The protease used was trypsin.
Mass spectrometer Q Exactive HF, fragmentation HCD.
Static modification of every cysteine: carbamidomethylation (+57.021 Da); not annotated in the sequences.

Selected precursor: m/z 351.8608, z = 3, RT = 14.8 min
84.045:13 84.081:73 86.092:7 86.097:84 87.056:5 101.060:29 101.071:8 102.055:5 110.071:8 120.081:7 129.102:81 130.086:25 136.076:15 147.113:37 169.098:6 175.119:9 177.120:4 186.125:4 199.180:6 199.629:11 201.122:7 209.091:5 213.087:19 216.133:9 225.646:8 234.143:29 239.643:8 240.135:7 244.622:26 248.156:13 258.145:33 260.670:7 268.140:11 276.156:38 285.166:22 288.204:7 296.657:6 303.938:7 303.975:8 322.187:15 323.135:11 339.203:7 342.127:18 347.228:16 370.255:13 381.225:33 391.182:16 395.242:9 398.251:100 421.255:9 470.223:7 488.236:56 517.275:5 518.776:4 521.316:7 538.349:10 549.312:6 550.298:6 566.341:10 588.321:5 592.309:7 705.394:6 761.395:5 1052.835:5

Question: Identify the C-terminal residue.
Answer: Lysine, i.e. K.

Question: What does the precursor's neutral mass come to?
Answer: 1052.561 Da, i.e. (m/z − 1.00728) × 3.

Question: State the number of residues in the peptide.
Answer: A total of 9 residues.

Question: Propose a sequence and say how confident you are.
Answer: {"QRLPAPDEK": "confident"}

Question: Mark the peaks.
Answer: 147.113 y1 | 276.156 y2 | 391.182 y3 | 488.236 y4 | 244.622 y4++ | 285.166 b2 | 398.251 b3 | 199.629 b3++ | 248.156 b4++ | 566.341 b5 | 129.102 y1-H2O | 130.086 y1-NH3 | 258.145 y2-H2O | 470.223 y4-H2O | 268.140 b2-NH3 | 381.225 b3-NH3 | 239.643 b4-NH3++ | 549.312 b5-NH3 | 761.395 b7-NH3 | 101.071 a1 | 370.255 a3 | 538.349 a5 | 169.098 int(PA) | 213.087 int(PD) | 84.045 E-H2O immonium | 84.081 K-NH3 immonium | 86.097 L/I immonium | 102.055 E immonium

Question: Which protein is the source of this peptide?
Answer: Glycogen phosphorylase, muscle form (Pygm, Q9WUB3), residues 833 to 841; number of other genes with the same peptide: 1.

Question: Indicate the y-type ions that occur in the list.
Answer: y1, y2, y3 and y4.

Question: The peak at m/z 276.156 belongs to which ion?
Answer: Peak m/z 276.156 -> y2: the last 2 residues (EK), charge 1+.